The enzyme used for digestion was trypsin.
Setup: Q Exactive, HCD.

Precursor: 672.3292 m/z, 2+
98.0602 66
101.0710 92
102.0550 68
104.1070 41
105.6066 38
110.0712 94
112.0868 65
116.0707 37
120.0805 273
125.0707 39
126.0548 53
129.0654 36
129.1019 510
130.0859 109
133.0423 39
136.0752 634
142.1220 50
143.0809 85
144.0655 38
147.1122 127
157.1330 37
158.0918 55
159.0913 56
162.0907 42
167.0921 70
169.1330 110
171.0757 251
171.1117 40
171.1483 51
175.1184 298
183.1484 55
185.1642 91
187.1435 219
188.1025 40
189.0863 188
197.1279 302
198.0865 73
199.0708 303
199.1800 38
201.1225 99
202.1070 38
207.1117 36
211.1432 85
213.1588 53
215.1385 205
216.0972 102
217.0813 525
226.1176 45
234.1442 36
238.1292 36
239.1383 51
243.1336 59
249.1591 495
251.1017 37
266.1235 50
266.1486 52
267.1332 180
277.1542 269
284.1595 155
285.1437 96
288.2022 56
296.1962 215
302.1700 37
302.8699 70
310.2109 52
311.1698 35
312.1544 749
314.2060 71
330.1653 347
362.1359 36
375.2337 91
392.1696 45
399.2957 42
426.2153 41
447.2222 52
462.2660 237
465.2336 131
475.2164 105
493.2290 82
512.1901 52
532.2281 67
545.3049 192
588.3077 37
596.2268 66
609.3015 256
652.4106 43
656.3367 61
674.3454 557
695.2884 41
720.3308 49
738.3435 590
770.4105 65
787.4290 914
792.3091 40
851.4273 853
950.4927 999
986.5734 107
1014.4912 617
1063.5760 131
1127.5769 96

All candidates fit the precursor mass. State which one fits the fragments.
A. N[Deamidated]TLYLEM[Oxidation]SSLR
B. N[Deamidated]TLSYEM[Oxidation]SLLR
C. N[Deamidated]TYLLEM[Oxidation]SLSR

Answer: A

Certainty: high
Explained peaks:
  102.0550 imm. E
  112.0868 imm. R-NH3
  136.0752 imm. Y
  158.0918 y1-NH3
  175.1184 y1
  189.0863 a2
  199.0708 b2-H2O
  217.0813 b2
  288.2022 y2
  302.1700 a3
  312.1544 b3-H2O
  330.1653 b3
  375.2337 y3
  426.2153 y7 2+
  462.2660 y4
  465.2336 a4
  475.2164 b4-H2O
  493.2290 b4
  545.3049 y5-CH4SO
  588.3077 b5-H2O
  609.3015 y5
  674.3454 y6-CH4SO
  720.3308 y6-H2O
  738.3435 y6
  787.4290 y7-CH4SO
  851.4273 y7
  950.4927 y8-CH4SO
  1014.4912 y8
  1063.5760 y9-CH4SO
  1127.5769 y9